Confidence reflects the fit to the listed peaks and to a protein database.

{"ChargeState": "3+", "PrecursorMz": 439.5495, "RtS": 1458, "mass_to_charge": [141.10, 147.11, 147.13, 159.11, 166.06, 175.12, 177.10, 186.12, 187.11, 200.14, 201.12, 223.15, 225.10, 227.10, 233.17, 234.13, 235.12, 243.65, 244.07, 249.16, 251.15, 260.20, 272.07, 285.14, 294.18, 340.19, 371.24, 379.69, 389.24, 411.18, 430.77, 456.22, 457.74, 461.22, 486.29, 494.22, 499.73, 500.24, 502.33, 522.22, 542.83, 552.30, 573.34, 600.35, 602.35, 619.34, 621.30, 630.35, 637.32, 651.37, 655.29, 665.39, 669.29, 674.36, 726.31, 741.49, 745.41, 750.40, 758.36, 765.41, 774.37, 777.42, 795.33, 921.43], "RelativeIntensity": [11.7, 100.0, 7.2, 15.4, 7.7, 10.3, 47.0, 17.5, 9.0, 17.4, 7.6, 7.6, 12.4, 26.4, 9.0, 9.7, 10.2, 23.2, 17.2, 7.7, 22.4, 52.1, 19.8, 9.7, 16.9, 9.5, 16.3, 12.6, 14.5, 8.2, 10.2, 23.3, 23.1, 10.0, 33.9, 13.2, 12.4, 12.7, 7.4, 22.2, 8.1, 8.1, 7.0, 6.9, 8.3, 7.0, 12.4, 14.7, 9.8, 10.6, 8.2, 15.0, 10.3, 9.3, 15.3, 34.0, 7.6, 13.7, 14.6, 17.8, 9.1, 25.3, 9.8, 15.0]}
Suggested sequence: EC(cam)LHFGSPEIK
P(correct): 99%
Molecular formula: C58H89N15O18S; Monoisotopic mass: 1315.6231 Da; Precursor mass error: +2.7 ppm; Share of listed intensity explained: 36%; Bond coverage: 7 of 10; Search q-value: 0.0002; Precursor neutral mass: 1315.627 Da
Annotation:
ion	m/z
y1+	147.11
y4++	243.65
y2+	260.20
b2-H2O+	272.07
int. PEI	340.19
y3+	389.24
int. C(cam)LH	411.18
y8++	457.74
y4+	486.29
b4-H2O+	522.22
y6+	630.35
b5-H2O+	669.29
b6-H2O+	726.31
y7+	777.42

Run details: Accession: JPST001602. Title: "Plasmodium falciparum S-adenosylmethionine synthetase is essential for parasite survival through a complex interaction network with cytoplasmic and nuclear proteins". Sample conditions: organism: Plasmodium falciparum; strain: NF54; extract: streptavidin pull-down of biotinylated proteins; method: nanoLC-MS/MS Orbitrap Exploris 480 DDA positive mode. The digesting enzyme was trypsin. Fragmentation by HCD.